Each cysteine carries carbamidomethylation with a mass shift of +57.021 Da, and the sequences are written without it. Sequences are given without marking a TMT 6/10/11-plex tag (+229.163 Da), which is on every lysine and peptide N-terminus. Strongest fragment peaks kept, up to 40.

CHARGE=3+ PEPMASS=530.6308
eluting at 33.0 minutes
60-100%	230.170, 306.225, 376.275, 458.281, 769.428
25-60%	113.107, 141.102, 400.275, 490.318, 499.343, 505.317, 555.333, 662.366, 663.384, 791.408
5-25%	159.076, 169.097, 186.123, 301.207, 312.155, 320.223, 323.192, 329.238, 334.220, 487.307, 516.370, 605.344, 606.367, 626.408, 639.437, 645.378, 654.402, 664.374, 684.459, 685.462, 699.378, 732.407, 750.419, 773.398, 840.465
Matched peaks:
- 376.28: y1 +K
- 505.32: y2 +E
- 606.37: y3 +T
- 663.38: y4 +G
- 750.42: y5 +S
- 329.24: b1 +V
- 458.28: b2 +E
- 555.33: b3 +P
- 654.40: b4 +V
- 769.43: b5 +D
- 840.47: b6 +A
- 487.31: y2-H2O
- 645.38: y4-H2O
- 323.19: y4-H2O^2
- 732.41: y5-H2O
- 626.41: a4
- 159.08: int. AS
- 312.16: int. PVD
- 230.17: intact tag
Assignment: VEPVDASGTEK, probability 0.99
Modified residues: only the fixed ones
Theoretical neutral mass: 1588.8714 Da
Mass error: -0.5 ppm
Intensity explained: 54%
Backbone bonds with an ion: 10 of 10
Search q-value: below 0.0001
Source protein: 4-trimethylaminobutyraldehyde dehydrogenase (Aldh9a1, Q9JLJ2)

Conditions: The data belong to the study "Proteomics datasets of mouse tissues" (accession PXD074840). Species: Mus musculus. Tissue lysis in RIPA, acetone precipitation, trypsin digestion, TMT11plex labelling, ZIC-HILIC glycopeptide enrichment; Vanquish Neo nanoLC, Orbitrap Exploris 240, DDA stepped HCD. Experimental condition: strain: C57BL/6N; sex: male and female mixed in TMT set. Protein cleavage by trypsin. Data were collected with HCD fragmentation on Orbitrap Exploris 240.